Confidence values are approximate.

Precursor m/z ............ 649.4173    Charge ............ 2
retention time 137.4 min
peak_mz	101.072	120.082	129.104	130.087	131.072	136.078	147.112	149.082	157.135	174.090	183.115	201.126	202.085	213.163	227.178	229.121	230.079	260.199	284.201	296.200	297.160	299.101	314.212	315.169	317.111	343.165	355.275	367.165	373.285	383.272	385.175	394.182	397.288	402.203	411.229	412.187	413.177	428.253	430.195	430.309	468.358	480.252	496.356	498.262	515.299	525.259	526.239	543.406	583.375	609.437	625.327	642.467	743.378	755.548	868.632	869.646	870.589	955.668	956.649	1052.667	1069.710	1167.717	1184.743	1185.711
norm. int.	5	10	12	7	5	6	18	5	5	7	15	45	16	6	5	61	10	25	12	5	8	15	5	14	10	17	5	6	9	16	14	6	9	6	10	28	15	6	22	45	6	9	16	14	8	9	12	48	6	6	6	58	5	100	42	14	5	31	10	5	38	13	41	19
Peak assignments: y1 +K (147.112), y2 +L (260.199), y3 +I (373.285), b2 +VI (213.163), b4 +LG (383.272), y1-H2O (129.104), y1-NH3 (130.087), y3-H2O (355.275), y5-H2O (583.375)
Likeliest peptide: VILGEGKLDILK [fair]; else LSLNVPSLKAKK [speculative]
More than one sequence is compatible with the scan.

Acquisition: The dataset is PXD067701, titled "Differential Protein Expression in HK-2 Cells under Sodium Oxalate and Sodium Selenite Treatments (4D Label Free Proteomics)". The analysed material came from Homo sapiens. Recorded for this sample: strain: HK-2; material: cells; treatment: sodium oxalate. Digestion: trypsin. These are HCD spectra acquired on Q Exactive.